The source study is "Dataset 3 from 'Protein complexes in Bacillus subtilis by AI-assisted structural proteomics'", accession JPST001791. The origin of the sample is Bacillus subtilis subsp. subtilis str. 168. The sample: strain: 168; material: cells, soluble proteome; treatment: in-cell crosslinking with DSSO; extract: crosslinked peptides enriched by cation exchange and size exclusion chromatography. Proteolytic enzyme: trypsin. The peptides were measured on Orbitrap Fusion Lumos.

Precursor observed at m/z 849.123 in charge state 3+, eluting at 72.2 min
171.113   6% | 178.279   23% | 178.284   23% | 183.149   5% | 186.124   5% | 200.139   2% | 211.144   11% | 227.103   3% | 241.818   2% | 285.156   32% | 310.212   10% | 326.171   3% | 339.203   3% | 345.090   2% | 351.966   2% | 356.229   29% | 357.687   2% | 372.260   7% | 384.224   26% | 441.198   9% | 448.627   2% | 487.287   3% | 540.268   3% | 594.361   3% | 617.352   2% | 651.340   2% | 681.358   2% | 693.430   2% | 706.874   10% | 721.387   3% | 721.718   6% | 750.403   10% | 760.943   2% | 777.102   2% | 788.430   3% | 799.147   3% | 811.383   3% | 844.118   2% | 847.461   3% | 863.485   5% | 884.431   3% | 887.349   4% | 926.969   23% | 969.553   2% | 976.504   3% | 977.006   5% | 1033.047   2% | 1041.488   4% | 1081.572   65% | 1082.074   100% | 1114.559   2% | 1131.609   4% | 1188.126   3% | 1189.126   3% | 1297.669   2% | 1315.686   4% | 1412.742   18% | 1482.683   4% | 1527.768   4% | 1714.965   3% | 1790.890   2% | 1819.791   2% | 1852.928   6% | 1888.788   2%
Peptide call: VANVPIVPEVDPPEELFNVDPKK, probability 0.99
PTMs: none; Molecular formula: C117H185N27O36; Theoretical neutral mass: 2544.3476 Da; Matched intensity: 72%; Bond coverage: 12 of 22; From protein: Putative pyruvate, phosphate dikinase regulatory protein (yqfL, P54470); Location: 171-193; Organism: Bacillus subtilis; Precursor neutral mass: 2544.347 Da; Order not shown by the fragments: V1-A2, P8-V10, P13-L16, F17-V19, P21-K23
Ions assigned: 372.260 is y3; 487.287 is y4; 847.461 is y7; 1315.686 is y11; 1412.742 is y12; 706.874 is y12 2+; 1527.768 is y13; 1852.928 is y16; 926.969 is y16 2+; 976.504 is y17 2+; 1033.047 is y18 2+; 1081.572 is y19 2+; 1188.126 is y21 2+; 171.113 is b2; 285.156 is b3; 384.224 is b4; 594.361 is b6; 693.430 is b7; 1297.669 is y11-H2O; 356.229 is a4; 183.149 is internal-PI-CO; 211.144 is internal-PI; 227.103 is internal-PE; 310.212 is internal-VPI; 326.171 is internal-VPE; 441.198 is internal-PEVD; 977.006 is y17 2+ 13C; 1082.074 is y19 2+ 13C